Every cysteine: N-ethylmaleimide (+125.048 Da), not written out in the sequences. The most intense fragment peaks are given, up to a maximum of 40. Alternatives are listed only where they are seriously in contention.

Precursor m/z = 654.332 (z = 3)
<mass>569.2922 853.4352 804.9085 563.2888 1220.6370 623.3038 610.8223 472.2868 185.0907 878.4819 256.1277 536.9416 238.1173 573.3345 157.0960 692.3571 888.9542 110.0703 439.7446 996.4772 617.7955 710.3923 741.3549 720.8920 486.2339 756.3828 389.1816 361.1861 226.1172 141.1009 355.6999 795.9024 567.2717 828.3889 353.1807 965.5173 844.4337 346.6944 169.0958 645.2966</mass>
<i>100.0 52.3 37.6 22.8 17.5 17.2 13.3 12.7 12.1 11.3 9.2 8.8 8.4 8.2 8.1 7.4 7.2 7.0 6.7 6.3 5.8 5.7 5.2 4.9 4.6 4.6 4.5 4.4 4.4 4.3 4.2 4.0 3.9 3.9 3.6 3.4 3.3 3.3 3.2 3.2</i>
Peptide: SPAPPGAYPSASPAHTPVTR
Conf.: confident, 99%
Modifications: none | Molecular formula: C87H133N25O27 | Calculated mass: 1959.9803 Da | Matched intensity: 84% | Cleavages seen: 11 of 19 | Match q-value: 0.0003 | Stretches of unproven order: S1-P2, G6-A7, P9-A11, P13-A14, P17-R20
Fragment matches: 472.2868 y4; 573.3345 y5; 710.3923 y6; 355.6999 y6++; 878.4819 y8; 439.7446 y8++; 965.5173 y9; 1220.6370 y12; 610.8223 y12++; 692.3571 y13++; 756.3828 y15++; 804.9085 y16++; 853.4352 y17++; 569.2922 y17+++; 888.9542 y18++; 185.0907 b2; 256.1277 b3; 353.1807 b4; 741.3549 b8; 996.4772 b11; 346.6944 y6-H2O++; 795.9024 y16-H2O++; 844.4337 y17-H2O++; 238.1173 b3-H2O; 157.0960 a2; 141.1009 int PA-CO; 169.0958 int PA; 226.1172 int PGA; 389.1816 int PGAY; 486.2339 int PPGAY; 110.0703 immonium H

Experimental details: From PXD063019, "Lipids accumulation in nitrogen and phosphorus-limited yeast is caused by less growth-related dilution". The study covers Yarrowia lipolytica and Rhodotorula toruloides. Experimental condition: strain: IFO0880; material: cells; method: label-free data-dependent acquisition, Orbitrap Fusion Lumos. The protein sample was treated with trypsin for digestion. For these spectra the fragmentation method was HCD.